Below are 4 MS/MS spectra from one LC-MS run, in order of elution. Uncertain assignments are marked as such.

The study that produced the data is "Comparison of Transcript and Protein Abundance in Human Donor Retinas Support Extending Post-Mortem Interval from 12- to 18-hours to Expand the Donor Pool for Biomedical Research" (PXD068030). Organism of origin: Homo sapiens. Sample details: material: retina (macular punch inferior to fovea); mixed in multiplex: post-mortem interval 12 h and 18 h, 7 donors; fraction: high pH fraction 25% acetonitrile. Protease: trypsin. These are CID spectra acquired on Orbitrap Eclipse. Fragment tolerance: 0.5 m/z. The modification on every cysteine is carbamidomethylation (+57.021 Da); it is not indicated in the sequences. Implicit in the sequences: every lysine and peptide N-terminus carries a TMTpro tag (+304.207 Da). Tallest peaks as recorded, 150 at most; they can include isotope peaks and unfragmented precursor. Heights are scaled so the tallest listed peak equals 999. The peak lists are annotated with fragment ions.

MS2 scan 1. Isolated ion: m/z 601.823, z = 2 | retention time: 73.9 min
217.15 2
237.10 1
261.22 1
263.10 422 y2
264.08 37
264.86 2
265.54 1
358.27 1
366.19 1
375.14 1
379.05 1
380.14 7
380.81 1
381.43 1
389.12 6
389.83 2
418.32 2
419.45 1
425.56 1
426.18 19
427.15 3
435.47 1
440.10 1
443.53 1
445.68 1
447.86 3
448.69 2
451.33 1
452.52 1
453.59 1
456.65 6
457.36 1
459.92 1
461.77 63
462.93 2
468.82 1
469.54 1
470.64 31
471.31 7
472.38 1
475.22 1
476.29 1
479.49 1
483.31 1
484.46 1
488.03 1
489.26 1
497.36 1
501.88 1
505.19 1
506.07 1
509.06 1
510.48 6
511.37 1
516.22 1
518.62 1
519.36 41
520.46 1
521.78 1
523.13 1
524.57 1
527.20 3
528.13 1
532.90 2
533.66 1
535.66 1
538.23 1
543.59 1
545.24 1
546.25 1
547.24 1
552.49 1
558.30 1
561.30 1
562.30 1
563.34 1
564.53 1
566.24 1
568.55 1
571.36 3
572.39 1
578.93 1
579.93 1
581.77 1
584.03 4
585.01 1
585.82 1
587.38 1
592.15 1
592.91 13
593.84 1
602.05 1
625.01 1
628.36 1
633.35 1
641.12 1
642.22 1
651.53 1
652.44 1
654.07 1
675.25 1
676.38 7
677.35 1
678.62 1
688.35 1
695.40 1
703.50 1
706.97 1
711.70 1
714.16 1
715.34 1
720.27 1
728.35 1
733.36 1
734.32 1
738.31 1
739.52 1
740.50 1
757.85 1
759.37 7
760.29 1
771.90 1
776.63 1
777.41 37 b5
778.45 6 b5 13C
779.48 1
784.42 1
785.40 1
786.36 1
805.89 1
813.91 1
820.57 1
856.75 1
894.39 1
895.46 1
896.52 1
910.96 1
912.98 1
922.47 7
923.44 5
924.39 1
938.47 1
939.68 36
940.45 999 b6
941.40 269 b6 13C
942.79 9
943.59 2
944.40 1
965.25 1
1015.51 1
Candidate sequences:
1. LGSNTYPF (0.80)
Precursor neutral mass: 1201.631 Da

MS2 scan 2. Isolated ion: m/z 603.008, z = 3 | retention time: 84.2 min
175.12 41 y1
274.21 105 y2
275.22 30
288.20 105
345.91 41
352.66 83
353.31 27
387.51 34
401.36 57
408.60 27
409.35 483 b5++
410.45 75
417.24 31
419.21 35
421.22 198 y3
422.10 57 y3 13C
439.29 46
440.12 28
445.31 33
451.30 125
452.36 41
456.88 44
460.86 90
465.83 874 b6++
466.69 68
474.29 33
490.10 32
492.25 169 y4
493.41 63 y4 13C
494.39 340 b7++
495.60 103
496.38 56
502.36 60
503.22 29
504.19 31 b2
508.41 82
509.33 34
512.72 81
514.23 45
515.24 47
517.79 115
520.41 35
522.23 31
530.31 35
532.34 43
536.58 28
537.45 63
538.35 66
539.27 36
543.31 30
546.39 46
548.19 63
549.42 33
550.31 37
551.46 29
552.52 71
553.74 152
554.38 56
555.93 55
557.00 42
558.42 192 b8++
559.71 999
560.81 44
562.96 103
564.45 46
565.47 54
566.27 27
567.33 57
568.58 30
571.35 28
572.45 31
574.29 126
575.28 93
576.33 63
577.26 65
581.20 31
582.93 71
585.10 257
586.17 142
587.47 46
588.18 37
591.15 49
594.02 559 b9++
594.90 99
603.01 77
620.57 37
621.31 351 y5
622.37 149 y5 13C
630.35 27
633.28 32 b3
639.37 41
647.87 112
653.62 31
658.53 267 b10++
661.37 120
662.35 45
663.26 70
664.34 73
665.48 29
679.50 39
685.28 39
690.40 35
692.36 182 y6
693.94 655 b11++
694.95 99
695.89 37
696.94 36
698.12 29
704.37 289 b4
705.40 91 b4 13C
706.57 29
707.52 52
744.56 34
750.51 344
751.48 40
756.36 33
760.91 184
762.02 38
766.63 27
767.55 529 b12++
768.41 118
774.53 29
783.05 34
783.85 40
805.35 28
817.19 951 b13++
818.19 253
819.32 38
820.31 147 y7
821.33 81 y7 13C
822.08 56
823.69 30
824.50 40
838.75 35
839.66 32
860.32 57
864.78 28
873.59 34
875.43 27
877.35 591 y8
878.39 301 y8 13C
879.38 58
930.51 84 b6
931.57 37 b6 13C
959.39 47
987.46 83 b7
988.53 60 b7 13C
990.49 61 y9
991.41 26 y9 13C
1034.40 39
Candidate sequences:
1. QAEALLGQAQ[+0.9840]AFVR (0.99)
Calculated mass: 1805.9960 Da
Share of listed intensity explained: 50%
Cleavages seen: 12 of 13
Precursor neutral mass: 1806.002 Da

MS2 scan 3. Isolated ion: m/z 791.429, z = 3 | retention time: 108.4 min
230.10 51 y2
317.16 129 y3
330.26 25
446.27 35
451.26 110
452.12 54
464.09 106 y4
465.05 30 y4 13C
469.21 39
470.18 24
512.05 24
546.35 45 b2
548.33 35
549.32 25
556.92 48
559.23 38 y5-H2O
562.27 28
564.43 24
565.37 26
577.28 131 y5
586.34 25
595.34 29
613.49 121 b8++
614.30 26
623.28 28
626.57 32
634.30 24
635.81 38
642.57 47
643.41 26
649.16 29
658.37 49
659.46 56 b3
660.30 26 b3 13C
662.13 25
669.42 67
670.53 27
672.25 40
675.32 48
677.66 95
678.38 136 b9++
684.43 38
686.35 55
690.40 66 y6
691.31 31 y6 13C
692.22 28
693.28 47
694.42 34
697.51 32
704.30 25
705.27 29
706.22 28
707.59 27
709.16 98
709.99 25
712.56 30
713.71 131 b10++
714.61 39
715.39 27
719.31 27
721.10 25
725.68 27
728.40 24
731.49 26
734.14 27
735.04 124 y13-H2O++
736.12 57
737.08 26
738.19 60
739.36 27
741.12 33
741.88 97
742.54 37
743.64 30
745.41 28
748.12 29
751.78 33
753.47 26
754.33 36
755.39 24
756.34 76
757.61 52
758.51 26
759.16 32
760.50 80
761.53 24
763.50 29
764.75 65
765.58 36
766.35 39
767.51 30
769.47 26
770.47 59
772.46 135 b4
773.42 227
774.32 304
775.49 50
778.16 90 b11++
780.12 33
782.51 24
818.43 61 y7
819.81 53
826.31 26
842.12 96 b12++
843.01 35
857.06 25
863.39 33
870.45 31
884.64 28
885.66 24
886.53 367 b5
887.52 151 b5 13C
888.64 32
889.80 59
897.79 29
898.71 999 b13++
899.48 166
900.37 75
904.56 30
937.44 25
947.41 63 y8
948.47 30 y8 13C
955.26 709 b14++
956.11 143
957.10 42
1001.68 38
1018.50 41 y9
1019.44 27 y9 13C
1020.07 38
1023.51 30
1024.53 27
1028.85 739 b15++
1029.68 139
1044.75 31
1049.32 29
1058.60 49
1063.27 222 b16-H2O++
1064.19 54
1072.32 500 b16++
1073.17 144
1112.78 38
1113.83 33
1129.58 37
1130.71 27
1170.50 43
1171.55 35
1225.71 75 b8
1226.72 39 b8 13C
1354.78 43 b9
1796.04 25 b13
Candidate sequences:
1. LQLLNPEIEAEQILM[+15.9949]SPN (0.90)
Calculated mass: 2371.2630 Da
Share of listed intensity explained: 52%
Cleavages seen: 13 of 17
Precursor neutral mass: 2371.265 Da

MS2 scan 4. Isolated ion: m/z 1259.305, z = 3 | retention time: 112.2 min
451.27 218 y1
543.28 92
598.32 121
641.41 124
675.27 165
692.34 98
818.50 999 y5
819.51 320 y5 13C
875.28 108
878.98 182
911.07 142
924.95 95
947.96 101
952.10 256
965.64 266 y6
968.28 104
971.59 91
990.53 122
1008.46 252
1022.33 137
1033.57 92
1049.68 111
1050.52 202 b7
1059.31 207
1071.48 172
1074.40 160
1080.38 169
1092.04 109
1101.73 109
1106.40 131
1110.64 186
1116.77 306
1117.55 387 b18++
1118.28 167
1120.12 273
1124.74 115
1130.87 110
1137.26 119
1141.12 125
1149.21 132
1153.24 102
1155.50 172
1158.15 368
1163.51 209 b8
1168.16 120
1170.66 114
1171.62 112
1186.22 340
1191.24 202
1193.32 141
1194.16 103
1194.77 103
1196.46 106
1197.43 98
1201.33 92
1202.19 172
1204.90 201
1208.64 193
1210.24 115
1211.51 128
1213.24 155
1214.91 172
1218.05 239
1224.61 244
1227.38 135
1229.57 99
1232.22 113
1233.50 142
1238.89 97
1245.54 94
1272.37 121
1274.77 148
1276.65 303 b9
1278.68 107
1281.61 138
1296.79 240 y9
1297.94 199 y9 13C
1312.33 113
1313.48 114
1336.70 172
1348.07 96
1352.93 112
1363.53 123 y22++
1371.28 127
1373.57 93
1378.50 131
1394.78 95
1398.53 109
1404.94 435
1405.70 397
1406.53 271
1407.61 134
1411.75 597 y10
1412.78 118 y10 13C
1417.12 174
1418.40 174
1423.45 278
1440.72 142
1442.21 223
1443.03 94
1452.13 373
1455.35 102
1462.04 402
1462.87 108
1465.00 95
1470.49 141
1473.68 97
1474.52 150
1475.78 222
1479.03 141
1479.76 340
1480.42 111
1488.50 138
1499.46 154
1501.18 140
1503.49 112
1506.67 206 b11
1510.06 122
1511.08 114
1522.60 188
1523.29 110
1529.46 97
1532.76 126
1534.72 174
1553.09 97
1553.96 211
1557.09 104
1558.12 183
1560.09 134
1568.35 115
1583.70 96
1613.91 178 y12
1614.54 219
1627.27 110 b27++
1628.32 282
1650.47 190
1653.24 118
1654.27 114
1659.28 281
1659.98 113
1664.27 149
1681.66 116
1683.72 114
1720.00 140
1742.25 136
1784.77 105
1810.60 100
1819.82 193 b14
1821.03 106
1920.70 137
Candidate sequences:
1. ALESSEELLETANQTLQAMDSEDFPQAAK at M+1 (0.75)
2. ALESSEELLETAN[+0.9840]QTLQAMDSEDFPQAAK (0.15)
3. ALESSEELLETANQ[+0.9840]TLQAMDSEDFPQAAK (0.05)
Precursor neutral mass: 3774.893 Da (M+1 peak)